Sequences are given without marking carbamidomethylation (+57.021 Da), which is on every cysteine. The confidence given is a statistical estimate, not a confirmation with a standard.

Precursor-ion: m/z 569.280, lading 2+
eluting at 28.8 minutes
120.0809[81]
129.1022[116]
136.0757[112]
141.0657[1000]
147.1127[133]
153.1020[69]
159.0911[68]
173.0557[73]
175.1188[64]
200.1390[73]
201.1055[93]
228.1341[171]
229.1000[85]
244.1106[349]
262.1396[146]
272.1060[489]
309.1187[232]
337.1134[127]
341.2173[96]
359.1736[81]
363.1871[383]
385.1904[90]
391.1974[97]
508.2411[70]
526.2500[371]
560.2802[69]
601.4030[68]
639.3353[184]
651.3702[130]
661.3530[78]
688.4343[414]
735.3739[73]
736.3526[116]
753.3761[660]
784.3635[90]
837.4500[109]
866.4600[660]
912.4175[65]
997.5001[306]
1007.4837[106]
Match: [+43.0058]-PMINLYTDK - fairly high
Mods: carbamylation on the N-terminus; Backbone bonds with an ion: 8 of 8; From protein: TATA-binding protein-associated factor 2N (TAF15, Q92804); Precursor neutral mass: 1136.545 Da; Order taken from the database: none
Peak labels: 147.11 = y1, 262.14 = y2, 363.19 = y3, 526.25 = y4, 639.34 = y5, 753.38 = y6, 866.46 = y7, 997.50 = y8, 141.07 = b1, 272.11 = b2, 385.19 = b3, 129.10 = y1-H2O, 508.24 = y4-H2O, 736.35 = y6-NH3, 244.11 = a2, 560.28 = parent-H2O²⁺, 200.14 = int. IN-CO, 228.13 = int. IN, 341.22 = int. INL, 359.17 = int. MIN, 391.20 = int. NLY, 136.08 = immonium Y

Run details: The origin of the sample is Homo sapiens. Proteins were proteolysed with trypsin. These are HCD spectra.